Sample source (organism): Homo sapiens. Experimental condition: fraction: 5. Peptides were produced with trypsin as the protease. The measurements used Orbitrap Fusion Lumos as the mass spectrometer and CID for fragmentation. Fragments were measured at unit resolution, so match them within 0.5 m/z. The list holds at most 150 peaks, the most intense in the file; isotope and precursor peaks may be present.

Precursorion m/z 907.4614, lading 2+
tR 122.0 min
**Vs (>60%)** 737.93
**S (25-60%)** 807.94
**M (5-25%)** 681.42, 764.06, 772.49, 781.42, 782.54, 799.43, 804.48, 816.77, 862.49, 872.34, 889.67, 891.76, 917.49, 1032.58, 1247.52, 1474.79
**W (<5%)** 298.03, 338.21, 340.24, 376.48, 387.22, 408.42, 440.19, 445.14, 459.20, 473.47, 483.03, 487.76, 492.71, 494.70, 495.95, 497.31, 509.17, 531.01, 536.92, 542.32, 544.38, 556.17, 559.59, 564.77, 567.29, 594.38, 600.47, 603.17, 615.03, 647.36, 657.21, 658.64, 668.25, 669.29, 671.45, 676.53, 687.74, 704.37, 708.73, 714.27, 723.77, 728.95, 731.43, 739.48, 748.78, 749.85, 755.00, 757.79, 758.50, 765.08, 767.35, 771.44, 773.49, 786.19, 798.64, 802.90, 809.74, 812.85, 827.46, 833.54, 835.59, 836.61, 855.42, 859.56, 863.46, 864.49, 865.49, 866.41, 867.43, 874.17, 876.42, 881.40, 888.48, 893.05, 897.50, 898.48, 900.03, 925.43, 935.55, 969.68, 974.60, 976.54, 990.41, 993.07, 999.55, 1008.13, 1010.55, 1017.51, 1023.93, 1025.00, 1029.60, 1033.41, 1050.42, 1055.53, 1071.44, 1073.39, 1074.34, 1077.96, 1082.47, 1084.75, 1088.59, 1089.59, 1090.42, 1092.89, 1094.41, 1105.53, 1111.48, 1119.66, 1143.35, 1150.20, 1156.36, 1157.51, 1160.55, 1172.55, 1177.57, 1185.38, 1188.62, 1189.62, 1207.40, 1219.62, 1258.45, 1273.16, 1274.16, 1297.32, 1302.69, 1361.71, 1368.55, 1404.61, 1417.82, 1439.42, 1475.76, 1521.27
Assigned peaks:
897.50: y8
1010.55: y9 +L
804.48: b5
917.49: b6 +L
1032.58: b7 +D
1247.52: b9 +SQ
1361.71: b10 +N
1474.79: b11 +L
889.67: a6
1033.41: b7 isotope
1475.76: b11 isotope
Ranked matches:
1. [TMT6plex]-LAQDFLDSQNLSAY	strong
Modified residues: a TMT 6/10/11-plex tag on the N-terminus; Calculated monoisotopic mass: 1812.9097 Da; Share of listed intensity explained: 14%; Bonds covered: 6 of 13; Organism: Homo sapiens; Cleavage: one end was not made by the enzyme